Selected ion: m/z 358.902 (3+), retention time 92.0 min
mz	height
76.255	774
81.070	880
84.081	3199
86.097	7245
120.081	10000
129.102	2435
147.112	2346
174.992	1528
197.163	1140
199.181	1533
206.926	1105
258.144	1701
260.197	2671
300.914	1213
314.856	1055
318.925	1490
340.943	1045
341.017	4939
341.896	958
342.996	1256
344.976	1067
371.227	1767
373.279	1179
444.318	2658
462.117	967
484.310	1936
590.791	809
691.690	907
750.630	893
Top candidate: KELIFAILK (confident, 99%)
Mods: none
Molecular formula: C53H91N11O12
Calculated mass: 1073.6849 Da
Explained intensity: 61%
Source protein: Transcription termination factor Rho (rho, A0ABM5M231)
Precursor neutral mass: 1073.684 Da
Ion assignments: 120.081 is imm F; 86.097 is imm L/I; 84.081 is imm K-17; 260.197 is y2; 444.318 is y4; 129.102 is y1-18; 147.112 is y1; 484.310 is b4; 371.227 is b3; 258.144 is b2; 373.279 is y3

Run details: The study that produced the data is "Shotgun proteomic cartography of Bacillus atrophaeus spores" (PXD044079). Organism of origin: Bacillus atrophaeus ATCC 9372. The sample: strain: ATCC 9372; material: spores; extract: SDS-PAGE single band, trypsin digest. The protease used was trypsin. Tandem mass spectra were obtained on Q Exactive HF.